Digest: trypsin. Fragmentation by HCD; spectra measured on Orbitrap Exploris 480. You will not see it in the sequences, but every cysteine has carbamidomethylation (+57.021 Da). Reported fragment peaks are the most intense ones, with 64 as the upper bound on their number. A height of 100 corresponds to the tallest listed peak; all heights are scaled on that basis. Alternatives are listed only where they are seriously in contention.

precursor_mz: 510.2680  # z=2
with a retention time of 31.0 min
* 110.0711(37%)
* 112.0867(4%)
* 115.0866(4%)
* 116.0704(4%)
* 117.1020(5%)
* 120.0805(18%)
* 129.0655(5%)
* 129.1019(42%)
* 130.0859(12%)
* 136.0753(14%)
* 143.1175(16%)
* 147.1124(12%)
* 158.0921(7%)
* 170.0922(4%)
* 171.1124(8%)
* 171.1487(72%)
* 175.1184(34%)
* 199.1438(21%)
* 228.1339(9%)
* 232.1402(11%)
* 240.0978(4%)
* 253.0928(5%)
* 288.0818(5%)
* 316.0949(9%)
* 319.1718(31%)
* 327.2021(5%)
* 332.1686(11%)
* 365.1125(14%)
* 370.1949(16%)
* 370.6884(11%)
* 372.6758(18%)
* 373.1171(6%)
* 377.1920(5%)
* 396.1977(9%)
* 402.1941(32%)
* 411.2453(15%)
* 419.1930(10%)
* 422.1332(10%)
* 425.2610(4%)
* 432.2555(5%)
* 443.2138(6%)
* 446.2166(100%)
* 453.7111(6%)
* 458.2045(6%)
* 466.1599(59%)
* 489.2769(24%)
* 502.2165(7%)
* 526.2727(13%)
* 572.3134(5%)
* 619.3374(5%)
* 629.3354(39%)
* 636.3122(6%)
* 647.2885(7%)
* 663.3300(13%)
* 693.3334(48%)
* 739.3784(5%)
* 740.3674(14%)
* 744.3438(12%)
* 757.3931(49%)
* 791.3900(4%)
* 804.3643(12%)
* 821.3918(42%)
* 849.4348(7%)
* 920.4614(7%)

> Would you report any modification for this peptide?
Yes. What should be reported: oxidation on M5.

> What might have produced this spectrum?
* VVQGM(ox)GISGR (99%)

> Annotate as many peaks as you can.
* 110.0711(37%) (none)
* 112.0867(4%) (imm(R-NH3))
* 115.0866(4%) (none)
* 116.0704(4%) (none)
* 117.1020(5%) (none)
* 120.0805(18%) (none)
* 129.0655(5%) (none)
* 129.1019(42%) (none)
* 130.0859(12%) (none)
* 136.0753(14%) (none)
* 143.1175(16%) (none)
* 147.1124(12%) (none)
* 158.0921(7%) (y1-NH3)
* 170.0922(4%) (none)
* 171.1124(8%) (none)
* 171.1487(72%) (a2)
* 175.1184(34%) (y1)
* 199.1438(21%) (b2)
* 228.1339(9%) (none)
* 232.1402(11%) (y2)
* 240.0978(4%) (none)
* 253.0928(5%) (none)
* 288.0818(5%) (none)
* 316.0949(9%) (none)
* 319.1718(31%) (y3)
* 327.2021(5%) (b3)
* 332.1686(11%) (none)
* 365.1125(14%) (none)
* 370.1949(16%) (none)
* 370.6884(11%) (none)
* 372.6758(18%) (none)
* 373.1171(6%) (none)
* 377.1920(5%) (none)
* 396.1977(9%) (none)
* 402.1941(32%) (y8-H2O++)
* 411.2453(15%) (none)
* 419.1930(10%) (none)
* 422.1332(10%) (none)
* 425.2610(4%) (none)
* 432.2555(5%) (y4)
* 443.2138(6%) (none)
* 446.2166(100%) (none)
* 453.7111(6%) (none)
* 458.2045(6%) (none)
* 466.1599(59%) (none)
* 489.2769(24%) (y5)
* 502.2165(7%) (none)
* 526.2727(13%) (none)
* 572.3134(5%) (y6-CH4SO)
* 619.3374(5%) (none)
* 629.3354(39%) (y7-CH4SO)
* 636.3122(6%) (y6)
* 647.2885(7%) (none)
* 663.3300(13%) (none)
* 693.3334(48%) (y7)
* 739.3784(5%) (none)
* 740.3674(14%) (none)
* 744.3438(12%) (none)
* 757.3931(49%) (y8-CH4SO)
* 791.3900(4%) (none)
* 804.3643(12%) (y8-NH3)
* 821.3918(42%) (y8)
* 849.4348(7%) (none)
* 920.4614(7%) (y9)

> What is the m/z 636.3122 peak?
m/z 636.3122 represents y6, namely the last 6 residues (MGISGR), charge 1+.

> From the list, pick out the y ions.
y1, y2, y3, y4, y5, y6, y7, y8 and y9.

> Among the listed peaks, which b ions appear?
b2 and b3.